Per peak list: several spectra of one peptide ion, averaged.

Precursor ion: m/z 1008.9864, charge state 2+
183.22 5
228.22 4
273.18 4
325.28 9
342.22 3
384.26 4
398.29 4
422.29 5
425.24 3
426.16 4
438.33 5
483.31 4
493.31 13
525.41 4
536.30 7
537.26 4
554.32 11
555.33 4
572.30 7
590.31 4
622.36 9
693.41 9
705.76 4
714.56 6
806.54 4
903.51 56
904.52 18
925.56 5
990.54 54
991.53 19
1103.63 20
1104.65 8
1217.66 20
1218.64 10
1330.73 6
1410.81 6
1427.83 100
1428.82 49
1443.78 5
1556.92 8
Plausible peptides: {"GGASSTEPLNLSPLAEAC(+57.02)SR": "99%"}
Formula: C82H137N25O32S
Monoisotopic mass: 2015.9582 Da
Explained intensity: 84%
Bond coverage: 13 of 19
Order not shown by the fragments: G1-S4, S5-T6, C18-R20
Explained peaks:
| m/z | ion |
|---|---|
| 273.18 | b4 |
| 342.22 | b5-H2O |
| 422.29 | y3 |
| 493.31 | y4 |
| 572.30 | b7-H2O |
| 590.31 | b7 |
| 622.36 | y5 |
| 693.41 | y6 |
| 714.56 | y13^2+ |
| 806.54 | y7 |
| 903.51 | y8 |
| 904.52 | y8 13C |
| 990.54 | y9 |
| 991.53 | y9 13C |
| 1103.63 | y10 |
| 1104.65 | y10 13C |
| 1217.66 | y11 |
| 1218.64 | y11 13C |
| 1330.73 | y12 |
| 1410.81 | y13-NH3 |
| 1427.83 | y13 |
| 1428.82 | y13 13C |
| 1556.92 | y14 |

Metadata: The biological material was derived from Zea mays. Fragmentation mode: HCD. Fragments were measured at unit resolution, so match them within 0.5 m/z.